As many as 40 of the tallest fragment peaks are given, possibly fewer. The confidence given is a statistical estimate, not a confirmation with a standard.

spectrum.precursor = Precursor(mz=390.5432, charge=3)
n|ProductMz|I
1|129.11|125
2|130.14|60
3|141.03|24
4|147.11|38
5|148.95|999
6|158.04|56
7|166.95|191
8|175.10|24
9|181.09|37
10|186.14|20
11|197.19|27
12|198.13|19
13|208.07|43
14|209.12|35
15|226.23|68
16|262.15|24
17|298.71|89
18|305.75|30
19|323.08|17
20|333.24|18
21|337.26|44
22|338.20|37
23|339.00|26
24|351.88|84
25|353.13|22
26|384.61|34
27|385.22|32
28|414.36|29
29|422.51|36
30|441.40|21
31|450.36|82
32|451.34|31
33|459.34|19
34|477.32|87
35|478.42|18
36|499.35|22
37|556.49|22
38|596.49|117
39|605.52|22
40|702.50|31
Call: QPELPKGSADK, 0.99
Elemental formula: C50H84N14O18 | Cleavages seen: 7 of 10 | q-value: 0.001 | Precursor neutral mass: 1168.608 Da
Assignments:
129.11: y1-H2O
147.11: y1
226.23: b2
262.15: y2
333.24: y3
337.26: b3-H2O
351.88: y7++
450.36: b4-H2O
477.32: y5
478.42: y5 13C
605.52: y6
702.50: y7

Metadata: Species: Methylorubrum extorquens PA1. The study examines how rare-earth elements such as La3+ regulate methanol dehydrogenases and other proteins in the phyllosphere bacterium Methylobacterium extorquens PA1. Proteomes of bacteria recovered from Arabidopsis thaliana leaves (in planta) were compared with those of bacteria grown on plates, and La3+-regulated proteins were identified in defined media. Recorded for this sample: strain: PA1; material: bacterial cells. For digestion, trypsin was used. These are HCD spectra acquired on Orbitrap Fusion. MS2 resolution: low (0.5 m/z tolerance).